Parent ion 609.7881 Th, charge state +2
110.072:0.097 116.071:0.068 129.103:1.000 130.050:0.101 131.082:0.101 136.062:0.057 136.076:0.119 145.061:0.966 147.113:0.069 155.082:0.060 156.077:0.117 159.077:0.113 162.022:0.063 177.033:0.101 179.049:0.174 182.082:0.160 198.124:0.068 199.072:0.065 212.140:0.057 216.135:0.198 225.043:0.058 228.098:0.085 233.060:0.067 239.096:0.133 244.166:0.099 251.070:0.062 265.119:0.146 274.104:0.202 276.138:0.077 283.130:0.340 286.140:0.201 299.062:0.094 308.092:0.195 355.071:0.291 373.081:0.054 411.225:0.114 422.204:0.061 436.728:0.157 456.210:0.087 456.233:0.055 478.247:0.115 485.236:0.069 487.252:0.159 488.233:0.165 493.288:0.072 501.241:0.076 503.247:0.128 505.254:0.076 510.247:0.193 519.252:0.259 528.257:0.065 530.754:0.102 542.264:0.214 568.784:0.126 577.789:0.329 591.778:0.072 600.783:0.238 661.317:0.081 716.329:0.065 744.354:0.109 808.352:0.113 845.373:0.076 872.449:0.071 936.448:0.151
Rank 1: GTSKESAM(ox)KTY
Chance of being right: 99%
Matched intensity: 33%
Protein: Acyl-CoA-binding protein (Dbi, P31786)
Taxon: Mus musculus
Interpreted peaks:
y1 +Y	182.082
y2 +T	283.130
y3 +K	411.225
y6 +SAM(ox)	716.329
y7 +E	845.373
y9^2+ +SK	530.754
b2 +GT	159.077
b5 +SKE	503.247
b7 +SA	661.317
b8 +M(ox)	808.352
b9 +K	936.448
b10^2+ +T	519.252
y2-H2O	265.119
b3-H2O	228.098
b5-H2O	485.236
b8-CH4SO	744.354
b9-CH4SO	872.449
b10-H2O^2+	510.247
a2	131.082
prec-CH4SO^2+	577.789
prec-H2O^2+	600.783
Imm-Y	136.076

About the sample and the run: The analysed material came from Mus musculus. The sample: material: liver; strain: C57BL/KS; genotype: Lepr db/+; health: lean control; time: age 15 weeks. Take into account that no protease digestion was applied to these peptides. The experiment used HCD for fragmentation.